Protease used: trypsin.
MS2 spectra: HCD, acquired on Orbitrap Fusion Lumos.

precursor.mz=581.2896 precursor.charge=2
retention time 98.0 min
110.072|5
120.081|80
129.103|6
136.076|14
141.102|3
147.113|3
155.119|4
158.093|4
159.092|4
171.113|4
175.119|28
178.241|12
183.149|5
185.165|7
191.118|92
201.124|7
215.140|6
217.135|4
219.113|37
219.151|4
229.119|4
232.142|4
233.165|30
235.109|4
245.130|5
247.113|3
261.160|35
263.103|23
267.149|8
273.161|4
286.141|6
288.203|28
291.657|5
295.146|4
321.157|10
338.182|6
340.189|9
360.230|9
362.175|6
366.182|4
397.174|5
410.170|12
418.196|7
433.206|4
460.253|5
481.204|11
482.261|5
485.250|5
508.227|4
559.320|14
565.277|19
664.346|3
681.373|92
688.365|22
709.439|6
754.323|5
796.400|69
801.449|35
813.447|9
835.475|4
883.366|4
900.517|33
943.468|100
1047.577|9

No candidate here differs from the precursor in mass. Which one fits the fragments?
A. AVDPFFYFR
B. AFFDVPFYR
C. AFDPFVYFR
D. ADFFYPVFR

AFFDVPFYR, candidate B.

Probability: 99%
Ions assigned:
- immonium F, 120.081
- immonium Y, 136.076
- y(1)-NH3+, 158.093
- y(1)+, 175.119
- a(2)+, 191.118
- int(PF-CO), 217.135
- b(2)+, 219.113
- int(FD-CO), 235.109
- int(PF), 245.130
- int(FD), 263.103
- int(FF-CO), 267.149
- y(4)++, 291.657
- int(FF), 295.146
- y(2)-NH3+, 321.157
- y(2)+, 338.182
- b(3)+, 366.182
- int(FFD), 410.170
- b(4)+, 481.204
- y(3)+, 485.250
- y(4)-NH3+, 565.277
- y(5)-NH3+, 664.346
- y(5)+, 681.373
- y(6)+, 796.400
- y(7)+, 943.468